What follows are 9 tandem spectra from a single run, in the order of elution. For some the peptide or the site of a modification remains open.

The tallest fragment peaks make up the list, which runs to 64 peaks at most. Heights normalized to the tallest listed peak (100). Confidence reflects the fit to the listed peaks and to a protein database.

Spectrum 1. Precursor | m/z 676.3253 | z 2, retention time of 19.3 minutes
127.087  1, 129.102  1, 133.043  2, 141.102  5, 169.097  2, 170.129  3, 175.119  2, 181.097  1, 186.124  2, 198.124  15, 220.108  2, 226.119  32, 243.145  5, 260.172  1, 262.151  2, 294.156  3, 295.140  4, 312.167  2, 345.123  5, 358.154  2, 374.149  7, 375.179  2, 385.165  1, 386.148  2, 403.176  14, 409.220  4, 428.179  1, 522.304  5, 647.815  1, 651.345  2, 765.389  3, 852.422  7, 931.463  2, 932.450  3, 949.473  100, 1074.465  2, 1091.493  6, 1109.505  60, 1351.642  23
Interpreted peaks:
133.04 immonium C(cam)
175.12 y1
226.12 b2-NH3
243.15 b2
262.15 y2
345.12 internal C(cam)PS
375.18 a3
385.17 b3-H2O
386.15 b3-NH3
403.18 b3
409.22 y3
428.18 internal PSNE
522.30 y4
647.82 y10(2+)
651.35 y5
765.39 y6
852.42 y7
931.46 y8-H2O
932.45 y8-NH3
949.47 y8
1091.49 y9-H2O
1109.51 y9
1351.64 precursor
Proposed sequence: GK(cam)C(cam)PSNEIFSR (confidence 0.65); alternatively (cam)-GKC(cam)PSNEIFSR (confidence 0.10); alternatively none of these (confidence 0.25)
Precursor neutral mass: 1350.636 Da

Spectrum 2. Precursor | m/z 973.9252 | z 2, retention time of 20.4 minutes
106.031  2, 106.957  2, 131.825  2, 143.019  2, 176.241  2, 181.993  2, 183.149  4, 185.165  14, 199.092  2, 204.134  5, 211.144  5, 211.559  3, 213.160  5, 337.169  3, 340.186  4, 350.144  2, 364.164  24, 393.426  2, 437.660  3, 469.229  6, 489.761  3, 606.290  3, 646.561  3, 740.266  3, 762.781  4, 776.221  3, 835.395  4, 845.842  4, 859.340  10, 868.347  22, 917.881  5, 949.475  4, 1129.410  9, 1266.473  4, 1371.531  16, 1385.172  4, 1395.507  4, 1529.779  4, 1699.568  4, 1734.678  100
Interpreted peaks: no ion series assigned
Proposed sequence: none found
Precursor neutral mass: 1945.836 Da

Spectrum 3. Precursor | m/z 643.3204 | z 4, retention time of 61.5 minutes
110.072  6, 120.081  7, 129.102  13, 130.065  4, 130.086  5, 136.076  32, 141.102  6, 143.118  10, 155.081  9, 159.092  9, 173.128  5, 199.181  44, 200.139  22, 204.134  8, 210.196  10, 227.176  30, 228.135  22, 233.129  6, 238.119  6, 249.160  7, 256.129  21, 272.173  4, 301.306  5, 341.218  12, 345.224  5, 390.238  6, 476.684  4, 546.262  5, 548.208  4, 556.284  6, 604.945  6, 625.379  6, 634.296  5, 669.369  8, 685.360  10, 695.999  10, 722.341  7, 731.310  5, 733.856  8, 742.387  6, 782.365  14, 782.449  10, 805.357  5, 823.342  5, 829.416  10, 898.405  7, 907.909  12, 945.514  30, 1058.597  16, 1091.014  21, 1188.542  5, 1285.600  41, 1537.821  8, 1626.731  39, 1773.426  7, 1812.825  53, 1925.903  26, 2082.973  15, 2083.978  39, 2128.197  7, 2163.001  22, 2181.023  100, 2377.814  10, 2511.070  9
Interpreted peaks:
110.07 immonium H
136.08 immonium Y
155.08 internal PG
159.09 immonium W
199.18 a2
227.18 b2
238.12 internal PGT-H2O
256.13 internal PGT
345.22 y3
390.24 b3
604.95 y16(3+)
685.36 y6
733.86 y14(2+)
742.39 y7
805.36 y15-NH3(2+)
829.42 y8
898.41 y16-NH3(2+)
1091.01 y20(2+)
1626.73 y15
1812.83 y16
1925.90 y17
2083.98 y19
2163.00 y20-H2O
2181.02 y20
Proposed sequence: IIYPGTLWC(cam)GH(cam)GNKSSGPNELGR (confidence 0.35); alternatively IIYPGTLWC(cam)GHGNK(cam)SSGPNELGR (confidence 0.35); alternatively none of these (confidence 0.30)
Precursor neutral mass: 2569.252 Da

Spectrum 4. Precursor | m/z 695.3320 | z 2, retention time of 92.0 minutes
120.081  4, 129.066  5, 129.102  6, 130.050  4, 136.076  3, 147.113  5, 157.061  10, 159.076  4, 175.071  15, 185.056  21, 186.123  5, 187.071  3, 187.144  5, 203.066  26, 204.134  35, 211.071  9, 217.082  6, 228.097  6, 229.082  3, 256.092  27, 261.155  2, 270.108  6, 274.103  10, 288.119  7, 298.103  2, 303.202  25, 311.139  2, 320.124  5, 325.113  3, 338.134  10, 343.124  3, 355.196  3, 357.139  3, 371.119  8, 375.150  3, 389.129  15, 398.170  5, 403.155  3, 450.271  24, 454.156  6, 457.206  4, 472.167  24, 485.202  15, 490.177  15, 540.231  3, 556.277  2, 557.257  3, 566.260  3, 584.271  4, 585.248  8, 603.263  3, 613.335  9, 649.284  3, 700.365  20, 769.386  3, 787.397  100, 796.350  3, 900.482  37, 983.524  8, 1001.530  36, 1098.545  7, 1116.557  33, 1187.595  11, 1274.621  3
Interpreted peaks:
120.08 immonium F
129.10 y1-H2O
136.08 immonium Y
147.11 y1
159.08 internal SA
175.07 a2
185.06 b2-H2O
186.12 y2-H2O
187.07 internal AD
203.07 b2
204.13 y2
217.08 internal DT
256.09 b3-H2O
270.11 internal ADT-H2O
274.10 b3
288.12 internal ADT
303.20 y3
311.14 internal YF
320.12 internal SSY-H2O
338.13 internal SSY
371.12 b4-H2O
375.15 internal SADT
389.13 b4
398.17 internal SYF
450.27 y4
472.17 b5-H2O
485.20 internal SSYF
490.18 b5
585.25 b6-H2O
603.26 b6
613.34 y5
700.37 y6
769.39 y7-H2O
787.40 y7
900.48 y8
983.52 y9-H2O
1001.53 y9
1098.55 y10-H2O
1116.56 y10
1187.60 y11
1274.62 y12
Proposed sequence: N(deam)SADTISSYFVGK (confidence 0.99)
Precursor neutral mass: 1388.649 Da

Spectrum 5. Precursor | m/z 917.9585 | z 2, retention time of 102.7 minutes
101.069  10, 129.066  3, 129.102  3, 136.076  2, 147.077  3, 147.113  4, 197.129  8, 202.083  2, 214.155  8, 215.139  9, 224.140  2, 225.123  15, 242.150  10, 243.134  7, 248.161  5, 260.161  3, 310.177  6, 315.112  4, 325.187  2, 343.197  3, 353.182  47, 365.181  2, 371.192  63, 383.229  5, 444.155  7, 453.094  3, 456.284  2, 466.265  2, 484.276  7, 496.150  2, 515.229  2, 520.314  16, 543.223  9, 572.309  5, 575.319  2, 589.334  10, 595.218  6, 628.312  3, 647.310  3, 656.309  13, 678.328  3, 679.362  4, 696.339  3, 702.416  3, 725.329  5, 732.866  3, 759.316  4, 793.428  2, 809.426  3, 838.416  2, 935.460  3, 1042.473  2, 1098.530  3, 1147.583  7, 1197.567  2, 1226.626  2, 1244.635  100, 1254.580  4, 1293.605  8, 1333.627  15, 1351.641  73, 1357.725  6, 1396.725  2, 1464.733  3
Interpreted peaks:
129.10 y1-H2O
136.08 immonium Y
147.11 y1
214.16 internal LQ-CO
215.14 a2
225.12 b2-H2O
242.15 internal LQ
243.13 b2
310.18 y2
315.11 internal PGC(cam)
343.20 a3
353.18 b3-H2O
371.19 b3
444.16 internal PGC(cam)E
456.28 a4
466.27 b4-H2O
484.28 b4
543.22 internal PGC(cam)EV
656.31 internal PGC(cam)EVL
696.34 y5
732.87 y12(2+)
809.43 y6
1197.57 y9
1254.58 y10
1333.63 y11-H2O
1351.64 y11
1464.73 y12
Proposed sequence: ELQLPGC(cam)EVLC(cam)P(ox)LYK (confidence 0.55); alternatively ELQLP(ox)GC(cam)EVLC(cam)PLYK (confidence 0.10); alternatively none of these (confidence 0.35)
Precursor neutral mass: 1833.902 Da

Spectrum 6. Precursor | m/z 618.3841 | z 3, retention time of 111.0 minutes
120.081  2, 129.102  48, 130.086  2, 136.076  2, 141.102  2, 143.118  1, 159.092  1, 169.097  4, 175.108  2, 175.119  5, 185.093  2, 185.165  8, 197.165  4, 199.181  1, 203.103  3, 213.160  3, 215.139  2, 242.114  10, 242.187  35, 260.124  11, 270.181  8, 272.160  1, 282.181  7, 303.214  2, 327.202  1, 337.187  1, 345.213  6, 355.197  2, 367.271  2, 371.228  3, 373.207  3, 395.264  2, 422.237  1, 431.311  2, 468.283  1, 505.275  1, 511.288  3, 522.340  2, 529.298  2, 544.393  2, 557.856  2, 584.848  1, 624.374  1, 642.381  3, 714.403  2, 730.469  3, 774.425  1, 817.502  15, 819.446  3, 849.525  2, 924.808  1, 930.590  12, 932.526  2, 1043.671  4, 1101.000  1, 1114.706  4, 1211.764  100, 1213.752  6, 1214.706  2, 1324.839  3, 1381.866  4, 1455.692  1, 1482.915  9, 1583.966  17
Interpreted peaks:
129.10 a1
130.09 y1-NH3
141.10 internal PA-CO
159.09 immonium W
169.10 internal PA
175.11 internal TT-CO
185.09 internal TT-H2O
203.10 internal TT
215.14 internal LT
242.11 internal TTG-H2O
242.19 a2
260.12 internal TTG
270.18 b2
272.16 internal TGL
282.18 internal LPA
303.21 y2
371.23 b3
373.21 internal LTTG
395.26 internal LPAL
431.31 y3
511.29 b5-H2O
522.34 y8(2+)
529.30 b5
544.39 y4
557.86 y9(2+)
624.37 b6-H2O
642.38 b6
730.47 y5
817.50 y6
930.59 y7
1043.67 y8
1114.71 y9
1211.76 y10
1324.84 y11
1381.87 y12
1482.92 y13
1583.97 y14
Proposed sequence: (cam)-VLTTGLPALISWIKRK (confidence 0.70); alternatively none of these (confidence 0.30)
Precursor neutral mass: 1852.130 Da

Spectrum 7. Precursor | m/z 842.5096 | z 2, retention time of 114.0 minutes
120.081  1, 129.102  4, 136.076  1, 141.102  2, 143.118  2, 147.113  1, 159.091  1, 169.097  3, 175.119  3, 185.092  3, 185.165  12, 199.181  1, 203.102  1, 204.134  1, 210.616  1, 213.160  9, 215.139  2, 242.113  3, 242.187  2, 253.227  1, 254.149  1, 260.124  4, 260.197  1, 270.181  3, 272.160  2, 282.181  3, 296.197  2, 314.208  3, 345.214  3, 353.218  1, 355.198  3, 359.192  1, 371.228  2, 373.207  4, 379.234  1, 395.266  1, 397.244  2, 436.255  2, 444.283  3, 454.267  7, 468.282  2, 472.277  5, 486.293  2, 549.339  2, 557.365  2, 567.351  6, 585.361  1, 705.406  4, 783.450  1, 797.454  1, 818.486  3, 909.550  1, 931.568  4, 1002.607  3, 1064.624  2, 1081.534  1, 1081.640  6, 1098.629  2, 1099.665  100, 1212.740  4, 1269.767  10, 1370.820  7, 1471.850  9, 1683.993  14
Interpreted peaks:
141.10 internal PA-CO
159.09 immonium W
169.10 internal PA
175.12 y1
185.09 internal TT-H2O
185.17 a2
203.10 internal TT
213.16 b2
215.14 internal LT
242.11 internal TTG-H2O
242.19 internal IK
254.15 internal TGL-H2O
260.12 internal TTG
272.16 internal TGL
282.18 internal LPA
296.20 b3-H2O
314.21 b3
373.21 internal LTTG
395.27 internal LPAL
397.24 b4-H2O
444.28 a5
454.27 b5-H2O
472.28 b5
557.37 a6
567.35 b6-H2O
585.36 b6
705.41 y5
818.49 y6
931.57 y7
1002.61 y8
1081.64 y9-H2O
1099.67 y9
1212.74 y10
1269.77 y11
1370.82 y12
1471.85 y13
Proposed sequence: VLTTGLPALISW(ox)IKR (confidence 0.60); alternatively none of these (confidence 0.40)
Precursor neutral mass: 1683.005 Da

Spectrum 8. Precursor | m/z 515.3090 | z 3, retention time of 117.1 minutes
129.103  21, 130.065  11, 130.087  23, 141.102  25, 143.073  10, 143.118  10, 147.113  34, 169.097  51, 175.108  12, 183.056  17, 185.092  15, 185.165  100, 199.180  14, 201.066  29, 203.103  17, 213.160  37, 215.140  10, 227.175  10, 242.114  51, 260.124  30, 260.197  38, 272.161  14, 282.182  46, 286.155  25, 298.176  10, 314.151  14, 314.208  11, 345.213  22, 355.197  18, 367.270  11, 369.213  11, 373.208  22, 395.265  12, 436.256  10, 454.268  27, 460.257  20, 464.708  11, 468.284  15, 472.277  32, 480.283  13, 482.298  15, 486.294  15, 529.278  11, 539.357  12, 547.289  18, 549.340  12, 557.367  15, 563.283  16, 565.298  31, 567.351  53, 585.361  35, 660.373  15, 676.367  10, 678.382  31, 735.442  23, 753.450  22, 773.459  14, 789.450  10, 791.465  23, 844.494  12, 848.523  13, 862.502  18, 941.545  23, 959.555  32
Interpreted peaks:
129.10 y1-H2O
130.09 y1-NH3
141.10 internal PA-CO
147.11 y1
169.10 internal PA
175.11 internal TT-CO
185.09 internal TT-H2O
185.17 a2
199.18 internal LI-CO
203.10 internal TT
213.16 b2
215.14 internal LT
227.18 internal LI
242.11 internal TTG-H2O
260.12 internal TTG
260.20 y2
272.16 internal TGL
282.18 internal LPA
314.21 b3
369.21 internal TGLP
373.21 internal LTTG
395.27 internal LPAL
454.27 b5-H2O
460.26 y3-H2O
472.28 b5
480.28 y8(2+)
482.30 internal PALIS
547.29 y4-H2O
557.37 a6
565.30 y4
567.35 b6-H2O
585.36 b6
660.37 y5-H2O
678.38 y5
735.44 b8-H2O
753.45 b8
773.46 y6-H2O
791.47 y6
844.49 y7-H2O
848.52 b9-H2O
862.50 y7
941.55 y8-H2O
959.56 y8
Proposed sequence: VLTTGLPALISW(diox)IK (confidence 0.90)
From protein: Melittin (MELT, P01501)
Precursor neutral mass: 1542.905 Da

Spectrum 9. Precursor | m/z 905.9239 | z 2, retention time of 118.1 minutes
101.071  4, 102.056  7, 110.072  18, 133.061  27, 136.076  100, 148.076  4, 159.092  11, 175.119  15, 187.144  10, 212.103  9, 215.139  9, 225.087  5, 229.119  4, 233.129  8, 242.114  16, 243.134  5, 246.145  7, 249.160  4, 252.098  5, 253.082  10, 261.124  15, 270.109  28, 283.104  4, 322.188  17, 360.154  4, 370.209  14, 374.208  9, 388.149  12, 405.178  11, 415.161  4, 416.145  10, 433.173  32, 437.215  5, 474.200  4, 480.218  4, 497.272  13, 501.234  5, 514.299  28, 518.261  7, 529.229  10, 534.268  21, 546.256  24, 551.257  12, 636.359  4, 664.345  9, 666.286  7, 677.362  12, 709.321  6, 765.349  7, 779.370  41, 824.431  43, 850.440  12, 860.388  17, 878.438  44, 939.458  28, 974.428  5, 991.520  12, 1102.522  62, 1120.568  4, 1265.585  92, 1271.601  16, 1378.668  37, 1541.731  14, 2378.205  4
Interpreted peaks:
102.06 immonium E
136.08 immonium Y
175.12 y1
215.14 internal LE-CO
233.13 internal PY-CO
242.11 a2
243.13 internal LE
252.10 b2-H2O
261.12 internal PY
270.11 b2
374.21 internal PYL
405.18 a3
415.16 b3-H2O
433.17 b3
497.27 y4-NH3
514.30 y4
518.26 a4
546.26 b4
677.36 y5
709.32 b5
824.43 y6
939.46 y7
1102.52 y8
1265.59 y9
1378.67 y10
1541.73 y11
Proposed sequence: D(cam)PYLYYDFYPLER (confidence 0.65); alternatively (cam)-DPYLYYDFYPLER (confidence 0.05); alternatively none of these (confidence 0.30)
Precursor neutral mass: 1809.833 Da

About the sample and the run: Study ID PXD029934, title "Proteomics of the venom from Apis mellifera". Sample organism: Apis mellifera. Proteo-transcriptomic and comparative genomic study of the origin of bee venom genes across hymenopteran genomes. This dataset holds a single shotgun proteomics run of crude honeybee venom used to validate transcriptome-predicted venom proteins. Sample details: material: crude venom. Cleavage enzyme: trypsin. Instrument for these spectra: Q Exactive HF-X.